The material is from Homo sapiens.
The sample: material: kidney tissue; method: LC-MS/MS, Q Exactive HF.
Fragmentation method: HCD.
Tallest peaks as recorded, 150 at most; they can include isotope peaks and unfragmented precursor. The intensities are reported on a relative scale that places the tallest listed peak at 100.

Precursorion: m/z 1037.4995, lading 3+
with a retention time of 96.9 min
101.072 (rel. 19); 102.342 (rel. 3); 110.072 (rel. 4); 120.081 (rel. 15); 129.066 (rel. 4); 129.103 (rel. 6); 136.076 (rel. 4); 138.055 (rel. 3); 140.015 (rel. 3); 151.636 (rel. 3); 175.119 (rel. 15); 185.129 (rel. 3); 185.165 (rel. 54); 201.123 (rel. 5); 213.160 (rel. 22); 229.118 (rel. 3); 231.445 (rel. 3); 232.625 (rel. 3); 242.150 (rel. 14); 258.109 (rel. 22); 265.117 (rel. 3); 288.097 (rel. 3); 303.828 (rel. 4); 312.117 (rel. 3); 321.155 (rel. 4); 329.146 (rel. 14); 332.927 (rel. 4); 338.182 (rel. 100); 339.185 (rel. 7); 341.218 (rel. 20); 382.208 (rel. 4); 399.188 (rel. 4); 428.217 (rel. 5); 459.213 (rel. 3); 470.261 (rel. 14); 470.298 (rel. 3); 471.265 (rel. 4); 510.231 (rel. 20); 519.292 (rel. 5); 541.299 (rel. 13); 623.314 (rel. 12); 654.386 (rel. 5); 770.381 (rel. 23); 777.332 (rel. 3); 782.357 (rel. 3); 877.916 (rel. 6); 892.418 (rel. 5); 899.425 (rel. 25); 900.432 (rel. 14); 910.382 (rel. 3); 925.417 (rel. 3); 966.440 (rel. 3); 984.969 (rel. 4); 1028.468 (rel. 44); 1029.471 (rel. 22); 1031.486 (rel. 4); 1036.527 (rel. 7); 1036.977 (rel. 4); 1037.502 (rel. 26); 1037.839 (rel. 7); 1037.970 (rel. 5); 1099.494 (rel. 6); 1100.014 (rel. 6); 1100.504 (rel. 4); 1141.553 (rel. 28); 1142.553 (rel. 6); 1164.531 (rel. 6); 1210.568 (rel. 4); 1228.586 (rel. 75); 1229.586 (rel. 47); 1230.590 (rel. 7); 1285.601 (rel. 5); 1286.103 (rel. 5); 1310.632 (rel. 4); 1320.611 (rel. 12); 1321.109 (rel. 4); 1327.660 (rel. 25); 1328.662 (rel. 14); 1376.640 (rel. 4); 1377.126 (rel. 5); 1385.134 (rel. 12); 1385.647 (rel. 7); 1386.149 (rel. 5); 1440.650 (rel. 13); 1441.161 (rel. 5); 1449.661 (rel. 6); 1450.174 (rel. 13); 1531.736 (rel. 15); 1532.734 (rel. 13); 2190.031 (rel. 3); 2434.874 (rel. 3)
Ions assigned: y1+ +R at 175.12, y2+ +Y at 338.18, y4+ +GD at 510.23, y5+ +L at 623.31, y6+ +F at 770.38, y7+ +E at 899.43, y8+ +E at 1028.47, y9+ +L at 1141.55, y10+ +S at 1228.59, y11+ +V at 1327.66, y13+ +GF at 1531.74, y23++ at 1320.61, y24++ +E at 1385.13, y25+++ +Q at 966.44, b2+ +VI at 213.16, b3+ +Q at 341.22, b4+ +E at 470.26, b5+ +A at 541.30, b6+ +L at 654.39, b18++ at 984.97, y2-NH3+ at 321.16, y10-H2O+ at 1210.57, y11-NH3+ at 1310.63, y25-NH3++ at 1440.65, a2+ at 185.17, parent-NH3+++ at 1031.49, int. AL at 185.13, int. SL at 201.12, int. IQ at 242.15, int. QE at 258.11, int. QEA at 329.15, imm Q at 101.07, imm H at 110.07, imm F at 120.08, imm Y at 136.08, y2+ isotope at 339.19, b4+ isotope at 471.27, y7+ isotope at 900.43, y8+ isotope at 1029.47, y9+ isotope at 1142.55, y10+ isotope at 1229.59, y10+ 2nd isotope at 1230.59, y23++ isotope at 1321.11, y11+ isotope at 1328.66, y24++ isotope at 1385.65, y24++ 2nd isotope at 1386.15, y25-NH3++ isotope at 1441.16, y13+ isotope at 1532.73
Top hit: VIQEALEEHDKNGDGFVSLEEFLGDYR at M+1 (45%) / VIQEALEEHDKN[+0.9840]GDGFVSLEEFLGDYR (45%)
The extra dalton could be deamidation or an isotope peak.
Protein: Reticulocalbin-2 (RCN2, Q14257); Taxon: Homo sapiens; Measured neutral mass: 3109.477 Da (M+1 peak)